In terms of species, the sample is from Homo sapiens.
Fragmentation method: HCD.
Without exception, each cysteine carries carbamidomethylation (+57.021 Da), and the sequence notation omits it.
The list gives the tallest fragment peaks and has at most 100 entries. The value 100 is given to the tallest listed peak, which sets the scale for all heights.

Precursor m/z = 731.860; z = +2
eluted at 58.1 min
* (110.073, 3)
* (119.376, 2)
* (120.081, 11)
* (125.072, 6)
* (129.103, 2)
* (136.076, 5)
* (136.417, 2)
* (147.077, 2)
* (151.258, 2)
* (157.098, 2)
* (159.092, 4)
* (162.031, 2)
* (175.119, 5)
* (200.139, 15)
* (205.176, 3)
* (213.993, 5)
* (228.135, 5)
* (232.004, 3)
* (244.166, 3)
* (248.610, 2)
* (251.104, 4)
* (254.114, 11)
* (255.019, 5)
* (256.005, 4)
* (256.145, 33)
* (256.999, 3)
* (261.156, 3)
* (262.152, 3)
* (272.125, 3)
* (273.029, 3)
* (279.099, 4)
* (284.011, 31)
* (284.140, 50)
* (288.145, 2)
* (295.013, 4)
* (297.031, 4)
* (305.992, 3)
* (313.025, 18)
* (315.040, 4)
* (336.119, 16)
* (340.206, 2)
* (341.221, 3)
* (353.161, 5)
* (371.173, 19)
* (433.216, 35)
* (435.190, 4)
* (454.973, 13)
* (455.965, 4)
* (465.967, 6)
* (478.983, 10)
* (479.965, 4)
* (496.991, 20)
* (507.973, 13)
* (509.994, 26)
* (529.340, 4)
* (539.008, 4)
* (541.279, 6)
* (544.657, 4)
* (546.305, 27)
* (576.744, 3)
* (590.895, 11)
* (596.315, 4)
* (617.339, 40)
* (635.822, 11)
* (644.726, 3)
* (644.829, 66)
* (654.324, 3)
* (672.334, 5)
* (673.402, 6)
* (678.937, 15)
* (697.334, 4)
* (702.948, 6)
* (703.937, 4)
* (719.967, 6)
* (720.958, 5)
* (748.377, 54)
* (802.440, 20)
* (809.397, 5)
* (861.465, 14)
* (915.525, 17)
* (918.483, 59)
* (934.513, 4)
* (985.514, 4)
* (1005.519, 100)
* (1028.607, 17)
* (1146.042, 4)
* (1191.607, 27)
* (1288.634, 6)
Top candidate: SSPWSGLMALGNSR
Confidence in the match: very strong, 99%
PTMs: none
Bonds covered: 11 of 13
Protein's organism: Homo sapiens
Precursor neutral mass: 1461.705 Da
Order not fixed by the main ion series: G11-N12
Identified fragments:
ion	m/z
y1	175.119
y2	262.152
y4	433.216
y5	546.305
y6	617.339
y7	748.377
y8	861.465
y9	918.483
y10	1005.519
y11	1191.607
y12	1288.634
y12^2+	644.829
b3	272.125
y12-H2O^2+	635.822
b3-H2O	254.114
b7-H2O	697.334
a2	147.077
internal PW-CO	256.145
internal PW	284.140
internal SPW-H2O	353.161
internal SPW	371.173
internal PWSGL	541.279
Imm-W	159.092